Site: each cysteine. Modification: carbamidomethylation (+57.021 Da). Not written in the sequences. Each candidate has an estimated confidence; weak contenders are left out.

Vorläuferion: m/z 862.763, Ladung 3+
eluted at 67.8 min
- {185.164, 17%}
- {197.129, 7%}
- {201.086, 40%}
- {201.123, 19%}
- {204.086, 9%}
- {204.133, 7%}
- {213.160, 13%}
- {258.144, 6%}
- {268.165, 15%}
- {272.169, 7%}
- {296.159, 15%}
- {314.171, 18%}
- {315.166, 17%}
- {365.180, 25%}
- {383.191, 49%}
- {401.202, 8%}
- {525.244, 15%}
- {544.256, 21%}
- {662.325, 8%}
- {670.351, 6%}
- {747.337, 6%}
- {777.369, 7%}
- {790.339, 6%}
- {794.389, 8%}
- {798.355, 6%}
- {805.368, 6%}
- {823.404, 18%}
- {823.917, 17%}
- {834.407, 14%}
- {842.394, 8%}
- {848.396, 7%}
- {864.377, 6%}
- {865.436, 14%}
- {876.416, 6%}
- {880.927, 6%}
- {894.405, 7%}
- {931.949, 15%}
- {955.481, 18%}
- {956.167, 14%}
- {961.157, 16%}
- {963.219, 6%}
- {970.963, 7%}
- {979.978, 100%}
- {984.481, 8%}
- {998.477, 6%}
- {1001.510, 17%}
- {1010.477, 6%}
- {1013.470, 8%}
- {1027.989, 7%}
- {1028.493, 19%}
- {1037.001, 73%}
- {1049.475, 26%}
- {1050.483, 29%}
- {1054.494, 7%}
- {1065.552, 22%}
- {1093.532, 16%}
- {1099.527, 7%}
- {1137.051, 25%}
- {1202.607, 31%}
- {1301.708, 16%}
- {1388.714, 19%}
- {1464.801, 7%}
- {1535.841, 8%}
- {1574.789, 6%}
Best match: EALSINPTDAWSVHTVAHIHEMK
Est. probability: 0.99
Calculated monoisotopic mass: 2585.2697 Da
Explained intensity: 57%
Bond coverage: 14 of 22
Protein match: Tetratricopeptide repeat protein 38 (TTC38, Q5R3I4)
Residues: 205-227
Organism: Homo sapiens
Measured neutral mass: 2585.267 Da
Fragment ions: {"y4": 544.256, "y6": 794.389, "y7": 865.436, "y9": 1065.552, "y10": 1202.607, "y12": 1388.714, "y13": 1574.789, "y14++": 823.404, "y15++": 880.927, "y17++": 979.978, "y18++": 1037.001, "y19++": 1093.532, "y20++": 1137.051, "b2": 201.086, "b3": 314.171, "b4": 401.202, "y6-NH3": 777.369, "y7-NH3": 848.396, "y17-H2O++": 970.963, "y18-H2O++": 1027.989, "y18-NH3++": 1028.493, "b3-H2O": 296.159, "b4-H2O": 383.191, "internal LS": 201.123, "internal SIN": 315.166}

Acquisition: Species sampled: Homo sapiens. Recorded for this sample: material: colon mucosal biopsy (sigmoid colon); clinical group: healthy; treatment: snap frozen; time: 0 min before stabilization; method: label-free nanoLC-MS/MS, Q Exactive Plus, positive HCD. Proteolysis: trypsin. MS/MS fragmentation: HCD.